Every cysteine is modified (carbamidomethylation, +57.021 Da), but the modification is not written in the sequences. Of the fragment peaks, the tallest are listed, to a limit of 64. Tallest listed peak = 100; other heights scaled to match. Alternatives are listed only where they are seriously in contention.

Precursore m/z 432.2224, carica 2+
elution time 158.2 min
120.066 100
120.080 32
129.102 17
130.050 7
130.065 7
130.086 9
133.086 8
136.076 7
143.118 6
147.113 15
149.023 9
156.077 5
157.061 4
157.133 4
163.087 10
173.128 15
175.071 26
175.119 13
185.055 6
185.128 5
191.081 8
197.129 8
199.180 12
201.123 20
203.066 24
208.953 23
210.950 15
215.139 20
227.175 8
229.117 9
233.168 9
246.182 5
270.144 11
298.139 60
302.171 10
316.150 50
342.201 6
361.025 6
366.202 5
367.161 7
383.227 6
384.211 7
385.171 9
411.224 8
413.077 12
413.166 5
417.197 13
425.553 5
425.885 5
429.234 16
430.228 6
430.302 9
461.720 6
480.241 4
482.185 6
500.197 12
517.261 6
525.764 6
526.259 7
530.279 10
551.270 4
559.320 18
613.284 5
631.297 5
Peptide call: DSLIDSLT
Probability: 95%
Modified residues: none
Molecular formula: C36H62N8O16
Calculated monoisotopic mass: 862.4284 Da
Precursor error: +2.2 ppm
Explained intensity: 52%
Bonds covered: 5 of 7
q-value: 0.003
Species: Homo sapiens
Precursor neutral mass: 862.430 Da
Stretches of unproven order: D1-S2, D5-S6
What each peak is:
120.066 100 y1
120.080 32 unknown
129.102 17 unknown
130.050 7 unknown
130.065 7 unknown
130.086 9 unknown
133.086 8 unknown
136.076 7 unknown
143.118 6 unknown
147.113 15 unknown
149.023 9 unknown
156.077 5 unknown
157.061 4 unknown
157.133 4 unknown
163.087 10 unknown
173.128 15 int SL-CO
175.071 26 a2
175.119 13 unknown
185.055 6 b2-H2O
185.128 5 unknown
191.081 8 unknown
197.129 8 unknown
199.180 12 int LI-CO
201.123 20 int SL
203.066 24 b2
208.953 23 unknown
210.950 15 unknown
215.139 20 y2-H2O
227.175 8 int LI
229.117 9 int ID
233.168 9 unknown
246.182 5 unknown
270.144 11 unknown
298.139 60 b3-H2O
302.171 10 y3-H2O
316.150 50 b3
342.201 6 int LID
361.025 6 unknown
366.202 5 unknown
367.161 7 unknown
383.227 6 unknown
384.211 7 unknown
385.171 9 unknown
411.224 8 b4-H2O
413.077 12 unknown
413.166 5 unknown
417.197 13 y4-H2O
425.553 5 unknown
425.885 5 unknown
429.234 16 b4
430.228 6 unknown
430.302 9 unknown
461.720 6 unknown
480.241 4 unknown
482.185 6 unknown
500.197 12 unknown
517.261 6 unknown
525.764 6 unknown
526.259 7 unknown
530.279 10 y5-H2O
551.270 4 unknown
559.320 18 unknown
613.284 5 b6-H2O
631.297 5 b6

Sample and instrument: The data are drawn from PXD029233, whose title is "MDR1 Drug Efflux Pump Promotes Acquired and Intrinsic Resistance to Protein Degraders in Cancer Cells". Species sampled: Homo sapiens. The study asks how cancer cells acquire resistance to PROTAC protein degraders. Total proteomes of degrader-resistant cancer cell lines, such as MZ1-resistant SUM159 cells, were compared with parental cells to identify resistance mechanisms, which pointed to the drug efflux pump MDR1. Protease for the digest: trypsin. Ions fragmented via HCD.